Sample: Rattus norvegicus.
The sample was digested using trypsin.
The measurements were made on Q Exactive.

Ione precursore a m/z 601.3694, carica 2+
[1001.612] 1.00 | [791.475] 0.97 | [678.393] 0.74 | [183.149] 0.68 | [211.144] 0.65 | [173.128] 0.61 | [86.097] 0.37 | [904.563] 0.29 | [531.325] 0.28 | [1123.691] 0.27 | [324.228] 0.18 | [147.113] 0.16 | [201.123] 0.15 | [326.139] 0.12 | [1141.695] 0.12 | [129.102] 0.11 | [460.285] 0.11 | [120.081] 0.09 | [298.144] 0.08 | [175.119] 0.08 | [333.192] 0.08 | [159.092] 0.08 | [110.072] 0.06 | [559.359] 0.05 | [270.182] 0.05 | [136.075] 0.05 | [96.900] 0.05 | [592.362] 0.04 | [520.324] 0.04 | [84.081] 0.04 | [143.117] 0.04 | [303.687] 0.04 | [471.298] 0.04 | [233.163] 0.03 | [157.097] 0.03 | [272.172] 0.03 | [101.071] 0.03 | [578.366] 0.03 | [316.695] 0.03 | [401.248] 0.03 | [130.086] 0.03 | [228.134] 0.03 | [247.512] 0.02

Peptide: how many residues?
Residue count: 11.

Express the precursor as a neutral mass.
1200.724 Da, from (m/z − 1.00728) × 2.

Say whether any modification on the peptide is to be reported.
No, there is none to report.

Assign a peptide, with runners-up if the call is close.
TVPLLFASVVR
Estimated probability: 0.99

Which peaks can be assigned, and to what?
immonium L/I 86.097; immonium F 120.081; a2 173.128; y1 175.119; internal PL-CO 183.149; b2 201.123; internal PL 211.144; a3 270.182; internal PLL 324.228; y4 460.285; internal PLLF 471.298; y5 531.325; prec-H2O++ 592.362; y6 678.393; y7 791.475; y8 904.563; y9 1001.612